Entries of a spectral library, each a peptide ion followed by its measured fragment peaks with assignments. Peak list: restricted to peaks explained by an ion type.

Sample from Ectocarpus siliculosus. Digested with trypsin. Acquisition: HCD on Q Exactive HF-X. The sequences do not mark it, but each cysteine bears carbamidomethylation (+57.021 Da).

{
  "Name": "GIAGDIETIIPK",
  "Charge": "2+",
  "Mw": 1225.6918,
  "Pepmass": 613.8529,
  "masses": [86.097,101.071,102.055,129.066,129.103,130.086,143.118,147.113,171.113,197.129,201.124,215.139,226.155,229.118,242.150,244.093,244.166,326.172,344.183,357.175,357.251,414.202,457.267,571.384,700.421,928.538,985.555,1056.592],
  "heights": [551,38,62,46,144,48,1000,118,558,59,83,43,64,39,104,135,503,34,39,28,107,33,49,57,88,45,105,145],
  "assignment": ["immonium L/I","AG-CO internal","immonium E","AG internal","y1-H2O","y1-NH3","a2","y1","b2","TI-H2O internal","DI-CO internal","TI internal","y2-H2O","DI internal","b3","AGD internal","y2","IET-H2O internal","IET internal","IAGD internal","y3","b5","IETI internal","y5","y6","y8","y9","y10"]
}
Confidence: firm

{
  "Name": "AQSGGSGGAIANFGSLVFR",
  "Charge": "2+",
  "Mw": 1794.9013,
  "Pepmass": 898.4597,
  "masses": [175.119,183.076,200.103,202.082,273.120,287.135,322.187,421.256,527.218,534.344,602.255,621.376,655.276,656.263,673.284,678.393,768.366,825.463,939.506,993.510,1010.542,1123.625,1194.668,1251.679,1308.709,1395.737,1452.760,1509.780,1596.812],
  "heights": [261,245,466,86,81,114,282,146,59,70,60,76,102,62,101,366,67,251,451,59,1000,443,180,224,366,166,133,165,357],
  "assignment": ["y1","b2-NH3","b2","SGG internal","QSG internal","b3","y2","y3","b7-H2O","y4","b8","y5","b9-H2O","b9-NH3","b9","y6","b10-H2O","y7","y8","y9-NH3","y9","y10","y11","y12","y13","y14","y15","y16","y17"]
}
Confidence: firm

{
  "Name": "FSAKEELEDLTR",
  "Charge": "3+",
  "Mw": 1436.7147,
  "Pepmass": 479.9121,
  "masses": [102.055,120.081,175.119,207.113,276.167,389.252,416.225,504.278,645.829,692.324,875.444,1004.490],
  "heights": [99,1000,124,138,100,132,116,226,63,65,64,96],
  "assignment": ["immonium E","immonium F","y1","a2","y2","y3","b4-H2O","y4","y11²⁺","b6","y7","y8"]
}
Confidence: firm